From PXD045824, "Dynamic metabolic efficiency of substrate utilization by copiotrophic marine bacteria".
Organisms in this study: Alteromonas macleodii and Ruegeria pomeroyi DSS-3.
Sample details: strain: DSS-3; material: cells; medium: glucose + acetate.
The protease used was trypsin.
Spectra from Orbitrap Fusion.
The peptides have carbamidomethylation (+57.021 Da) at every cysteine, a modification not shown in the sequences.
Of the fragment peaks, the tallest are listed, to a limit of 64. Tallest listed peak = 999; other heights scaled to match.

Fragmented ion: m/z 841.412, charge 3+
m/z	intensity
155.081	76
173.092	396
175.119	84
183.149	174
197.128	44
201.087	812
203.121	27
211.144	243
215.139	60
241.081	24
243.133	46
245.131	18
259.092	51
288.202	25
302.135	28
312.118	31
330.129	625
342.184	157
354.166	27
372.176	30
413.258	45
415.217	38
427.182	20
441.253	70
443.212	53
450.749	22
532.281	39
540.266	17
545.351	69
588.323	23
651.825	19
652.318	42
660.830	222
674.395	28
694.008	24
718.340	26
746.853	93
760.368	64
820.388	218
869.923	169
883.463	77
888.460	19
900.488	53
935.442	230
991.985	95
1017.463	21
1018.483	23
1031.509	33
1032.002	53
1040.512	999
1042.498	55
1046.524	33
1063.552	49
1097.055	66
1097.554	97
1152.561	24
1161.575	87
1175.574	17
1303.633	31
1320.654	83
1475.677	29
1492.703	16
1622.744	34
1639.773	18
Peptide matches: {"AEELPLMVFGDQEYPEETRLR": 0.99}
Chemical formula: C111H172N28O37S
Theoretical neutral mass: 2521.2159 Da
Explained intensity: 94%
Backbone bonds with an ion: 16 of 20
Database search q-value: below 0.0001
Species: Ruegeria pomeroyi
Measured neutral mass: 2521.214 Da
Residues the ladder does not order: A1-E2, Q12-E13, P15-E16, T18-R19
Identified fragments:
- 175.119: y1
- 288.202: y2
- 545.351: y4
- 674.395: y5
- 900.488: y7
- 450.749: y7²⁺
- 1063.552: y8
- 532.281: y8²⁺
- 1320.654: y10
- 660.830: y10²⁺
- 718.340: y11²⁺
- 1492.703: y12
- 746.853: y12²⁺
- 1639.773: y13
- 820.388: y13²⁺
- 869.923: y14²⁺
- 935.442: y15²⁺
- 991.985: y16²⁺
- 1040.512: y17²⁺
- 1097.055: y18²⁺
- 1161.575: y19²⁺
- 201.087: b2
- 330.129: b3
- 443.212: b4
- 540.266: b5
- 883.463: b8
- 1622.744: b14
- 1046.524: y8-NH3
- 1175.574: y9-NH3
- 1303.633: y10-NH3
- 651.825: y10-H2O²⁺
- 652.318: y10-NH3²⁺
- 1475.677: y12-NH3
- 1031.509: y17-H2O²⁺
- 1032.002: y17-NH3²⁺
- 1152.561: y19-H2O²⁺
- 312.118: b3-H2O
- 173.092: a2
- 302.135: a3
- 415.217: a4
- 183.149: int(LP-CO)
- 211.144: int(LP)
- 215.139: int(EL-CO)
- 241.081: int(EE-H2O)
- 243.133: int(EL)
- 245.131: int(LM)
- 259.092: int(EE)
- 342.184: int(PLM)
- 354.166: int(EEL-H2O)
- 372.176: int(EEL)
- 441.253: int(PLMV)
- 588.323: int(PLMVF)
- 1097.554: y18²⁺ iso1